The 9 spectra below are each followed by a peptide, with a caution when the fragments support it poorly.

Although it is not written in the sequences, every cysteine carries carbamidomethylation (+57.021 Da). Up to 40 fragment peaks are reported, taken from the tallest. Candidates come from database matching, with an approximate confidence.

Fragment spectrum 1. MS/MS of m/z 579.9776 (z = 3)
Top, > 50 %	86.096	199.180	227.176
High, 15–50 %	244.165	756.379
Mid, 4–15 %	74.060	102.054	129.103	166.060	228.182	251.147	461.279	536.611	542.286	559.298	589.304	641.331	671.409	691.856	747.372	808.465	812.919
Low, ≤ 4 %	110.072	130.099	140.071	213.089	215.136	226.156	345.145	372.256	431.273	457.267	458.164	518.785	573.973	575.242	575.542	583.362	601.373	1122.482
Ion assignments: 74.060 -> y1^2, 86.096 -> L/I immonium, 102.054 -> E immonium, 110.072 -> H immonium, 129.103 -> y1-18, 199.180 -> a2, 226.156 -> y2-18, 227.176 -> b2, 244.165 -> y2, 251.147 -> internal-IH, 372.256 -> y3, 457.267 -> b4, 461.279 -> y8^2, 518.785 -> y9^2, 542.286 -> y14^3, 573.973 -> p-18^3, 641.331 -> y11^2, 671.409 -> y6, 691.856 -> y12^2, 747.372 -> y13-18^2, 756.379 -> y13^2, 808.465 -> y7, 812.919 -> y14^2
Best match: LLETNMDIHADIKPK (very high)
Formula: C76H128N20O24S

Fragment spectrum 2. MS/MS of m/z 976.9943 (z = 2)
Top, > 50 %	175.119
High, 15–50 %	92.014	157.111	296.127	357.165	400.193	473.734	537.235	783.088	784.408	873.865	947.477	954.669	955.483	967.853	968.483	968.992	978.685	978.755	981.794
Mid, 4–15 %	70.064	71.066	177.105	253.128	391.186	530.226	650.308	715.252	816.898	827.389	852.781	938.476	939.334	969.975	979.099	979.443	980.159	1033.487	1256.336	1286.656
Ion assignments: 70.064 -> P immonium, 175.119 -> y1, 391.186 -> y3, 400.193 -> b3, 537.235 -> y4-17, 650.308 -> y5-17, 968.483 -> p-17^2, 1286.656 -> b11
Best match: RNEQPTGYQLVLYTDR (high)
Formula: C85H133N25O28

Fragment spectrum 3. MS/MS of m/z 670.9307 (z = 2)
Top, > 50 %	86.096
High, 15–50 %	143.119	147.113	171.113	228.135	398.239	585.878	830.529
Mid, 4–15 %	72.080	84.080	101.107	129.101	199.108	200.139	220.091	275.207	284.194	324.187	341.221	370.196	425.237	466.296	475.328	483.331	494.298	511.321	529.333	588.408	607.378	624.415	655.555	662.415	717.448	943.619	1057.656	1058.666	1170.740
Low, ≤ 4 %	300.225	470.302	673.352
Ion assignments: 84.080 -> K-17 immonium, 86.096 -> L/I immonium, 101.107 -> K immonium, 129.101 -> y1-18, 143.119 -> a2, 147.113 -> y1, 171.113 -> b2, 200.139 -> internal-LN-28, 228.135 -> internal-LN, 275.207 -> y2, 284.194 -> b3, 398.239 -> b4, 475.328 -> y4, 483.331 -> a5, 494.298 -> b5-17, 511.321 -> b5, 529.333 -> y9^2, 585.878 -> y10^2, 588.408 -> y5, 607.378 -> b6-17, 624.415 -> b6, 662.415 -> p-17^2, 717.448 -> y6, 830.529 -> y7, 943.619 -> y8, 1057.656 -> y9, 1058.666 -> y9+i, 1170.740 -> y10
Best match: GILNILELSLKK (very high)
Formula: C62H113N15O17

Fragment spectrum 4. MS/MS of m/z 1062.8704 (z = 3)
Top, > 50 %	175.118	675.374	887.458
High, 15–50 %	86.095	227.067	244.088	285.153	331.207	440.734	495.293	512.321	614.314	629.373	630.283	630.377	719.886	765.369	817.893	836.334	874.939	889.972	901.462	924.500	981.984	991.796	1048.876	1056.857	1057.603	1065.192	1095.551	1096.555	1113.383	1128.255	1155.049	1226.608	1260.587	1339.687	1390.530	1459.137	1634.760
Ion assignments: 86.095 -> L/I immonium, 175.118 -> y1, 285.153 -> internal-QVG, 331.207 -> y3, 440.734 -> y8^2, 495.293 -> b4-17, 512.321 -> b4, 629.373 -> y6, 630.377 -> y6+i, 675.374 -> b5, 719.886 -> y13^2, 817.893 -> b13^2, 887.458 -> b7, 1056.857 -> p-17^3, 1095.551 -> y10, 1096.555 -> b18^2, 1226.608 -> y11, 1339.687 -> y12, 1634.760 -> b13
Best match: LRELYPDEQDLFDIVLMTNNHAQVGVR via the M+1 peak (high)
Formula: C140H221N39O44S

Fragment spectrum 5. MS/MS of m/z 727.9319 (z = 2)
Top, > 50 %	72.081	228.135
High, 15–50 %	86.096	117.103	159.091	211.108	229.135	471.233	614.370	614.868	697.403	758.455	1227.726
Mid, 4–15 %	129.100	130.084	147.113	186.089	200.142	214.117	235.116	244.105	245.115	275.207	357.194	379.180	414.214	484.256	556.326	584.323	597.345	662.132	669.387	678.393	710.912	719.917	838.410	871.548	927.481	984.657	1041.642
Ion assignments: 72.081 -> V immonium, 86.096 -> L/I immonium, 147.113 -> y1, 159.091 -> W immonium, 200.142 -> a2, 211.108 -> b2-17, 228.135 -> b2, 275.207 -> y2, 357.194 -> internal-WGI, 414.214 -> b3, 471.233 -> b4, 484.256 -> internal-IPSW, 556.326 -> a5, 584.323 -> b5, 614.370 -> y10^2, 669.387 -> y11-18^2, 678.393 -> y11^2, 697.403 -> b6, 758.455 -> y6, 871.548 -> y7, 1041.642 -> y9, 1227.726 -> y10
Best match: VQWGIIPSWIKK (very high)
Formula: C72H111N17O15

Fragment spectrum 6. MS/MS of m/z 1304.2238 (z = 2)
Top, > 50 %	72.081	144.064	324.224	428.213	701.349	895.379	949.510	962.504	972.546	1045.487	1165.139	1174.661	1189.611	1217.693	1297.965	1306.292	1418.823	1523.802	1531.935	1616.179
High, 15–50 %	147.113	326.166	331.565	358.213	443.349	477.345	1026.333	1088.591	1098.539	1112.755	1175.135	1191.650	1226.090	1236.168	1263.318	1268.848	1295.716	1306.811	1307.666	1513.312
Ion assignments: 72.081 -> V immonium, 147.113 -> y1, 358.213 -> b3, 428.213 -> internal-QIDA, 1088.591 -> b21^2, 1165.139 -> y23-18^2, 1189.611 -> b12, 1295.716 -> p-17^2, 1418.823 -> y13, 1531.935 -> y14
Best match: FLPISSSSAADIPVHIQIDAITALK (low)

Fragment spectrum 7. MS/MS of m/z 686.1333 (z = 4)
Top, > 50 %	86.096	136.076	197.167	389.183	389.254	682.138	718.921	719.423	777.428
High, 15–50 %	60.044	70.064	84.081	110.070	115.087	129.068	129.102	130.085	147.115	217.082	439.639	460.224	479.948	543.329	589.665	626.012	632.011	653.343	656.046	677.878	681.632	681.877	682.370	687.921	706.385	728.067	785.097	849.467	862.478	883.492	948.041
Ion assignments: 60.044 -> S immonium, 70.064 -> P immonium, 84.081 -> K-17 immonium, 86.096 -> L/I immonium, 110.070 -> H immonium, 129.102 -> y1-18, 130.085 -> y1-17, 136.076 -> Y immonium, 147.115 -> y1, 217.082 -> internal-SE, 389.183 -> internal-PGYA, 389.254 -> b3, 543.329 -> b5, 632.011 -> y18^3, 653.343 -> b13^2, 681.632 -> p-18^4, 681.877 -> p-17^4, 706.385 -> b6, 718.921 -> y13^2, 719.423 -> y13^2+i, 777.428 -> b7, 785.097 -> y23^3, 862.478 -> y8, 883.492 -> y16^2
Best match: KFLPGYAAGASELPLKVHETAVMALK (high)
Formula: C127H205N31O34S

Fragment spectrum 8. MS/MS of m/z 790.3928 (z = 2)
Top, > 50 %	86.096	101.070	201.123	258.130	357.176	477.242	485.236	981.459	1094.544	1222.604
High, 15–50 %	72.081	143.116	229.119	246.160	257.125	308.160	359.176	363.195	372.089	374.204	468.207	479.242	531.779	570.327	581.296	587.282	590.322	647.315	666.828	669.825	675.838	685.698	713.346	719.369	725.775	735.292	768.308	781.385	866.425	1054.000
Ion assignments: 86.096 -> L/I immonium, 101.070 -> Q immonium, 201.123 -> a2, 229.119 -> b2, 257.125 -> internal-QQ, 357.176 -> b3, 363.195 -> y3, 468.207 -> b4-17, 477.242 -> y4, 485.236 -> b4, 581.296 -> b5-17, 590.322 -> y5, 666.828 -> y11-18^2, 675.838 -> y11^2, 713.346 -> b6, 719.369 -> y6, 781.385 -> p-17^2, 866.425 -> y7, 981.459 -> y8, 1094.544 -> y9, 1222.604 -> y10
Best match: DIQQLDFELNSTR via the M+1 peak (high)
Formula: C67H107N19O25

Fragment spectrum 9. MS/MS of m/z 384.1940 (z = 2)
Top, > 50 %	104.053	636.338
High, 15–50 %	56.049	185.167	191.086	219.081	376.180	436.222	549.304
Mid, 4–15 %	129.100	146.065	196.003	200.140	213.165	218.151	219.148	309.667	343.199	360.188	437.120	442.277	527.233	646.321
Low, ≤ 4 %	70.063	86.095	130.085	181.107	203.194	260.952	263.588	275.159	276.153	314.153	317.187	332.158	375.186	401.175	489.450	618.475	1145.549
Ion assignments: 86.095 -> L/I immonium, 104.053 -> M immonium, 130.085 -> y1-17, 191.086 -> a2, 200.140 -> y2-18, 218.151 -> y2, 219.081 -> b2, 275.159 -> y5^2, 309.667 -> y6-18^2, 314.153 -> b3-18, 332.158 -> b3, 375.186 -> p-18^2, 436.222 -> y4, 549.304 -> y5, 636.338 -> y6
Best match: MSLSMAK (high)
Formula: C31H58N8O10S2

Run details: Enzyme: trypsin. The data were collected using CID fragmentation.